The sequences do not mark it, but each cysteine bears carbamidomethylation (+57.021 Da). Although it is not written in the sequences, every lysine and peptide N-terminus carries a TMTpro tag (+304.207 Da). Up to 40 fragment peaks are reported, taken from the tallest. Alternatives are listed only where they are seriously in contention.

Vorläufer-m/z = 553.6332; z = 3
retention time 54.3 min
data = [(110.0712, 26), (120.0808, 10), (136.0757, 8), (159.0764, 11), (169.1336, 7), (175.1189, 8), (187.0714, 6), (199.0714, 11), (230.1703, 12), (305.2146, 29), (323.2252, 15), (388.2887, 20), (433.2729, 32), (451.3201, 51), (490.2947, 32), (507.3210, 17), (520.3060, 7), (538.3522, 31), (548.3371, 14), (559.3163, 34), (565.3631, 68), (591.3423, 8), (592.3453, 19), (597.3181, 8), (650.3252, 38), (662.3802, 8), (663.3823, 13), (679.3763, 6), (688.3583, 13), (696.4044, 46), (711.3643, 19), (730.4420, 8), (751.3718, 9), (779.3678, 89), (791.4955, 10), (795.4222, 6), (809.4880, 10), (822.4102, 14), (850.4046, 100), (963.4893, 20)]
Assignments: 451.32 is y1 +K; 565.36 is y2 +N; 696.40 is y3 +M; 809.49 is y4 +L; 433.27 is b1 +Q; 490.29 is b2 +G; 650.33 is b3 +C; 779.37 is b4 +E; 850.40 is b5 +A; 963.49 is b6 +L; 548.34 is y2-NH3; 679.38 is y3-NH3; 751.37 is a4; 822.41 is a5; 305.21 is cleaved tag
Candidates, best first:
* QGCEALMNK 99%
Modified residues: only the fixed ones | Chemical formula: C57[13C]14H121N15[15N]4O21S2 | Theoretical neutral mass: 1657.8777 Da | Error: +0.0 ppm | Cleavages seen: 8 of 8 | Measured neutral mass: 1657.878 Da | Residues the ladder does not order: none

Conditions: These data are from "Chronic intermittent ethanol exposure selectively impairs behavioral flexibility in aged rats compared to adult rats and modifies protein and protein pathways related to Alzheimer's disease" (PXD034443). Sample species: Rattus norvegicus. The sample: material: hippocampus; time: young adult (8 weeks old at start); tmt mix: ethanol gavage and water gavage rats; fraction: 2. Proteolysis was carried out with trypsin. The measurements were made on Q Exactive HF.